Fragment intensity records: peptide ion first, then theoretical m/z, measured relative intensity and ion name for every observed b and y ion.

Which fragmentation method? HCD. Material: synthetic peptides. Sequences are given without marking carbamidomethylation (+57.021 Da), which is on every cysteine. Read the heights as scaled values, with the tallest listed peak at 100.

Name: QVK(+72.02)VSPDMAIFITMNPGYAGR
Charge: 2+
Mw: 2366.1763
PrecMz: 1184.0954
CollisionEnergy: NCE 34
data:
- mz: 175.119
  intensity: 30
  ann: "y1"
- mz: 228.134
  intensity: 29
  ann: "b2"
- mz: 232.140
  intensity: 11
  ann: "y2"
- mz: 303.178
  intensity: 11
  ann: "y3"
- mz: 428.250
  intensity: 100
  ann: "b3"
- mz: 527.319
  intensity: 14
  ann: "b4"
- mz: 614.351
  intensity: 7
  ann: "b5"
- mz: 620.315
  intensity: 70
  ann: "y6"
- mz: 701.376
  intensity: 19
  ann: "b12^2+"
- mz: 734.358
  intensity: 31
  ann: "y7"
- mz: 865.398
  intensity: 24
  ann: "y8"
- mz: 966.446
  intensity: 67
  ann: "y9"
- mz: 1079.530
  intensity: 34
  ann: "y10"
- mz: 1226.599
  intensity: 80
  ann: "y11"
- mz: 1288.661
  intensity: 6
  ann: "b11"
- mz: 1339.683
  intensity: 37
  ann: "y12"
- mz: 1410.720
  intensity: 31
  ann: "y13"
- mz: 1541.760
  intensity: 32
  ann: "y14"
- mz: 1656.787
  intensity: 8
  ann: "y15"
- mz: 1753.840
  intensity: 87
  ann: "y16"
- mz: 1840.872
  intensity: 70
  ann: "y17"
- mz: 1939.940
  intensity: 23
  ann: "y18"

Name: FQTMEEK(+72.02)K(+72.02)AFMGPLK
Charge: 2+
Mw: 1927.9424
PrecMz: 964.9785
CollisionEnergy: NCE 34
data:
- mz: 147.113
  intensity: 20
  ann: "y1"
- mz: 260.197
  intensity: 5
  ann: "y2"
- mz: 276.134
  intensity: 100
  ann: "b2"
- mz: 357.250
  intensity: 31
  ann: "y3"
- mz: 377.182
  intensity: 36
  ann: "b3"
- mz: 414.271
  intensity: 87
  ann: "y4"
- mz: 508.222
  intensity: 2
  ann: "b4"
- mz: 545.312
  intensity: 49
  ann: "y5"
- mz: 582.328
  intensity: 2
  ann: "y9^2+"
- mz: 637.265
  intensity: 3
  ann: "b5"
- mz: 692.380
  intensity: 57
  ann: "y6"
- mz: 763.417
  intensity: 62
  ann: "y7"
- mz: 766.308
  intensity: 2
  ann: "b6"
- mz: 963.533
  intensity: 46
  ann: "y8"
- mz: 966.424
  intensity: 4
  ann: "b7"
- mz: 1163.649
  intensity: 32
  ann: "y9"
- mz: 1292.692
  intensity: 30
  ann: "y10"
- mz: 1421.734
  intensity: 32
  ann: "y11"
- mz: 1552.775
  intensity: 19
  ann: "y12"
- mz: 1653.823
  intensity: 31
  ann: "y13"

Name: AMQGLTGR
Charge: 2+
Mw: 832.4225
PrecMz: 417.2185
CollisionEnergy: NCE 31
data:
- mz: 175.119
  intensity: 21
  ann: "y1"
- mz: 203.085
  intensity: 24
  ann: "b2"
- mz: 223.640
  intensity: 3
  ann: "y4^2+"
- mz: 232.140
  intensity: 27
  ann: "y2"
- mz: 331.143
  intensity: 5
  ann: "b3"
- mz: 333.188
  intensity: 39
  ann: "y3"
- mz: 381.700
  intensity: 4
  ann: "y7^2+"
- mz: 388.165
  intensity: 1
  ann: "b4"
- mz: 446.272
  intensity: 11
  ann: "y4"
- mz: 503.294
  intensity: 97
  ann: "y5"
- mz: 631.352
  intensity: 100
  ann: "y6"
- mz: 762.393
  intensity: 3
  ann: "y7"

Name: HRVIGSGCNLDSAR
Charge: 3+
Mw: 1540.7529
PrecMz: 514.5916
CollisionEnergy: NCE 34
data:
- mz: 147.587
  intensity: 4
  ann: "b2^2+"
- mz: 175.119
  intensity: 44
  ann: "y1"
- mz: 246.156
  intensity: 11
  ann: "y2"
- mz: 253.664
  intensity: 9
  ann: "b4^2+"
- mz: 282.174
  intensity: 8
  ann: "b5^2+"
- mz: 294.167
  intensity: 16
  ann: "b2"
- mz: 325.690
  intensity: 14
  ann: "b6^2+"
- mz: 333.188
  intensity: 75
  ann: "y3"
- mz: 354.201
  intensity: 26
  ann: "b7^2+"
- mz: 434.216
  intensity: 26
  ann: "b8^2+"
- mz: 448.215
  intensity: 100
  ann: "y4"
- mz: 491.238
  intensity: 34
  ann: "b9^2+"
- mz: 506.320
  intensity: 18
  ann: "b4"
- mz: 561.299
  intensity: 51
  ann: "y5"
- mz: 563.341
  intensity: 21
  ann: "b5"
- mz: 605.293
  intensity: 5
  ann: "b11^2+"
- mz: 650.373
  intensity: 8
  ann: "b6"
- mz: 675.342
  intensity: 62
  ann: "y6"
- mz: 702.854
  intensity: 6
  ann: "y13^2+"
- mz: 707.395
  intensity: 45
  ann: "b7"
- mz: 835.373
  intensity: 8
  ann: "y7"
- mz: 867.425
  intensity: 11
  ann: "b8"
- mz: 892.394
  intensity: 8
  ann: "y8"
- mz: 981.468
  intensity: 17
  ann: "b9"
- mz: 1036.448
  intensity: 8
  ann: "y10"

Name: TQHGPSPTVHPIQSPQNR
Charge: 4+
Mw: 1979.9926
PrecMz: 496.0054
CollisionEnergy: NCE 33
data:
- mz: 175.119
  intensity: 34
  ann: "y1"
- mz: 184.090
  intensity: 2
  ann: "b3^2+"
- mz: 212.601
  intensity: 1
  ann: "b4^2+"
- mz: 230.114
  intensity: 8
  ann: "b2"
- mz: 257.640
  intensity: 38
  ann: "y4^2+"
- mz: 261.127
  intensity: 2
  ann: "b5^2+"
- mz: 289.162
  intensity: 14
  ann: "y2"
- mz: 301.156
  intensity: 2
  ann: "y5^2+"
- mz: 304.643
  intensity: 3
  ann: "b6^2+"
- mz: 353.169
  intensity: 3
  ann: "b7^2+"
- mz: 367.172
  intensity: 17
  ann: "b3"
- mz: 417.220
  intensity: 33
  ann: "y3"
- mz: 418.219
  intensity: 9
  ann: "b12^3+"
- mz: 421.728
  intensity: 1
  ann: "y7^2+"
- mz: 424.194
  intensity: 14
  ann: "b4"
- mz: 426.230
  intensity: 4
  ann: "y11^3+"
- mz: 458.581
  intensity: 3
  ann: "y12^3+"
- mz: 470.254
  intensity: 8
  ann: "y8^2+"
- mz: 514.273
  intensity: 100
  ann: "y4"
- mz: 521.757
  intensity: 21
  ann: "b10^2+"
- mz: 522.267
  intensity: 14
  ann: "b15^3+"
- mz: 538.783
  intensity: 10
  ann: "y9^2+"
- mz: 570.283
  intensity: 4
  ann: "b11^2+"
- mz: 584.636
  intensity: 2
  ann: "y16^3+"
- mz: 588.318
  intensity: 3
  ann: "y10^2+"
- mz: 601.305
  intensity: 44
  ann: "y5"
- mz: 608.279
  intensity: 13
  ann: "b6"
- mz: 626.825
  intensity: 20
  ann: "b12^2+"
- mz: 627.322
  intensity: 9
  ann: "y17^3+"
- mz: 638.841
  intensity: 5
  ann: "y11^2+"
- mz: 687.368
  intensity: 23
  ann: "y12^2+"
- mz: 690.855
  intensity: 6
  ann: "b13^2+"
- mz: 729.364
  intensity: 30
  ann: "y6"
- mz: 730.884
  intensity: 3
  ann: "y13^2+"
- mz: 734.371
  intensity: 3
  ann: "b14^2+"
- mz: 779.410
  intensity: 1
  ann: "y14^2+"
- mz: 806.379
  intensity: 2
  ann: "b8"
- mz: 807.921
  intensity: 3
  ann: "y15^2+"
- mz: 842.448
  intensity: 8
  ann: "y7"
- mz: 905.448
  intensity: 12
  ann: "b9"
- mz: 939.501
  intensity: 68
  ann: "y8"
- mz: 1042.506
  intensity: 10
  ann: "b10"
- mz: 1076.560
  intensity: 7
  ann: "y9"

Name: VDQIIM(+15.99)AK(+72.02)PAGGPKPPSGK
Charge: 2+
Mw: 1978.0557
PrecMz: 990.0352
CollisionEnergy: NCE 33
data:
- mz: 147.113
  intensity: 2
  ann: "y1"
- mz: 215.103
  intensity: 5
  ann: "b2"
- mz: 343.161
  intensity: 47
  ann: "b3"
- mz: 388.219
  intensity: 8
  ann: "y4"
- mz: 456.245
  intensity: 14
  ann: "b4"
- mz: 485.272
  intensity: 62
  ann: "y5"
- mz: 569.329
  intensity: 5
  ann: "b5"
- mz: 710.420
  intensity: 8
  ann: "y7"
- mz: 716.365
  intensity: 5
  ann: "b6"
- mz: 767.441
  intensity: 6
  ann: "y8"
- mz: 787.402
  intensity: 7
  ann: "b7"
- mz: 824.462
  intensity: 11
  ann: "y9"
- mz: 992.552
  intensity: 100
  ann: "y11"
- mz: 1192.668
  intensity: 20
  ann: "y12"
- mz: 1263.706
  intensity: 22
  ann: "y13"
- mz: 1410.741
  intensity: 11
  ann: "y14"
- mz: 1523.825
  intensity: 8
  ann: "y15"

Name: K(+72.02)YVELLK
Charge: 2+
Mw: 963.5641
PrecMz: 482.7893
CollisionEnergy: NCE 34
data:
- mz: 147.113
  intensity: 80
  ann: "y1"
- mz: 260.197
  intensity: 54
  ann: "y2"
- mz: 364.187
  intensity: 39
  ann: "b2"
- mz: 373.281
  intensity: 29
  ann: "y3"
- mz: 463.255
  intensity: 35
  ann: "b3"
- mz: 502.324
  intensity: 34
  ann: "y4"
- mz: 592.298
  intensity: 27
  ann: "b4"
- mz: 601.392
  intensity: 100
  ann: "y5"
- mz: 705.382
  intensity: 10
  ann: "b5"
- mz: 764.455
  intensity: 79
  ann: "y6"

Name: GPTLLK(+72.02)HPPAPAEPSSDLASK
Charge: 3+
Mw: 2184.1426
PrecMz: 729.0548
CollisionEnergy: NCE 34
data:
- mz: 147.113
  intensity: 20
  ann: "y1"
- mz: 155.081
  intensity: 28
  ann: "b2"
- mz: 234.145
  intensity: 20
  ann: "y2"
- mz: 256.129
  intensity: 32
  ann: "b3"
- mz: 267.150
  intensity: 1
  ann: "y5^2+"
- mz: 305.182
  intensity: 13
  ann: "y3"
- mz: 369.213
  intensity: 10
  ann: "b4"
- mz: 402.709
  intensity: 20
  ann: "y8^2+"
- mz: 418.266
  intensity: 16
  ann: "y4"
- mz: 458.766
  intensity: 1
  ann: "b8^2+"
- mz: 467.230
  intensity: 2
  ann: "y9^2+"
- mz: 482.297
  intensity: 5
  ann: "b5"
- mz: 533.293
  intensity: 6
  ann: "y5"
- mz: 551.275
  intensity: 12
  ann: "y11^2+"
- mz: 620.325
  intensity: 11
  ann: "y6"
- mz: 626.856
  intensity: 2
  ann: "b12^2+"
- mz: 635.320
  intensity: 1
  ann: "y13^2+"
- mz: 682.413
  intensity: 4
  ann: "b6"
- mz: 683.846
  intensity: 49
  ann: "y14^2+"
- mz: 691.377
  intensity: 2
  ann: "b13^2+"
- mz: 707.357
  intensity: 18
  ann: "y7"
- mz: 752.376
  intensity: 7
  ann: "y15^2+"
- mz: 804.410
  intensity: 100
  ann: "y8"
- mz: 819.472
  intensity: 30
  ann: "b7"
- mz: 852.434
  intensity: 8
  ann: "y16^2+"
- mz: 908.976
  intensity: 14
  ann: "y17^2+"
- mz: 916.525
  intensity: 5
  ann: "b8"
- mz: 933.452
  intensity: 17
  ann: "y9"
- mz: 965.518
  intensity: 13
  ann: "y18^2+"
- mz: 1004.490
  intensity: 17
  ann: "y10"
- mz: 1016.042
  intensity: 11
  ann: "y19^2+"
- mz: 1084.615
  intensity: 24
  ann: "b10"
- mz: 1101.542
  intensity: 35
  ann: "y11"
- mz: 1172.579
  intensity: 8
  ann: "y12"
- mz: 1269.632
  intensity: 16
  ann: "y13"
- mz: 1366.685
  intensity: 56
  ann: "y14"
- mz: 1381.747
  intensity: 9
  ann: "b13"
- mz: 1503.744
  intensity: 2
  ann: "y15"

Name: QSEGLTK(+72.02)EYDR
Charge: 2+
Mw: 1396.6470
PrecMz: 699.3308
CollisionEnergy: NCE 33
data:
- mz: 175.119
  intensity: 45
  ann: "y1"
- mz: 216.098
  intensity: 10
  ann: "b2"
- mz: 290.146
  intensity: 9
  ann: "y2"
- mz: 345.140
  intensity: 4
  ann: "b3"
- mz: 402.162
  intensity: 4
  ann: "b4"
- mz: 442.211
  intensity: 5
  ann: "y6^2+"
- mz: 453.209
  intensity: 29
  ann: "y3"
- mz: 582.252
  intensity: 38
  ann: "y4"
- mz: 782.368
  intensity: 54
  ann: "y5"
- mz: 883.416
  intensity: 100
  ann: "y6"
- mz: 996.500
  intensity: 20
  ann: "y7"
- mz: 1053.521
  intensity: 57
  ann: "y8"
- mz: 1182.564
  intensity: 40
  ann: "y9"
- mz: 1269.596
  intensity: 20
  ann: "y10"